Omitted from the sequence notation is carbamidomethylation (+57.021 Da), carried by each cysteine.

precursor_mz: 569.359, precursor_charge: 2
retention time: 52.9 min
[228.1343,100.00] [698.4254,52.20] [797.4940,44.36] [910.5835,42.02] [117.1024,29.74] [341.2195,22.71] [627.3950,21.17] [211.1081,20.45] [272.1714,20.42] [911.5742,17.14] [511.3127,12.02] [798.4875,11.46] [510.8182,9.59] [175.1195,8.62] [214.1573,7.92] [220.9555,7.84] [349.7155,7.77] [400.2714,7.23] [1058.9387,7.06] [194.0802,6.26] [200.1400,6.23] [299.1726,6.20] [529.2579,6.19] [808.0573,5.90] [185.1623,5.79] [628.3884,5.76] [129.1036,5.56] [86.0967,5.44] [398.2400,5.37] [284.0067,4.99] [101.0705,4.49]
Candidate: VQIVANLKPR
Est. probability: 99%
Lower-ranked matches: none found
Modified residues: none
Elemental formula: C51H92N16O13
Monoisotopic mass: 1136.7030 Da
Matched intensity: 75%
Bond coverage: 7 of 9
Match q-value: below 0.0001
Protein: Methionine--tRNA ligase (metG, P67580)
Precursor neutral mass: 1136.703 Da
Fragment ions: 175.1195 is y1 | 272.1714 is y2 | 400.2714 is y3 | 627.3950 is y5 | 698.4254 is y6 | 349.7155 is y6 2+ | 797.4940 is y7 | 910.5835 is y8 | 228.1343 is b2 | 341.2195 is b3 | 511.3127 is y9-NH3 2+ | 211.1081 is b2-NH3 | 200.1400 is a2 | 299.1726 is internal ANL | 398.2400 is internal IVAN | 86.0967 is immonium L/I | 101.0705 is immonium Q

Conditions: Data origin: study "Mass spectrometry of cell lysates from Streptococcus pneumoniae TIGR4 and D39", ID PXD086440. Species in the dataset: Streptococcus pneumoniae TIGR4 and Streptococcus pneumoniae D39. The protease here was trypsin. Source instrument: Q Exactive HF.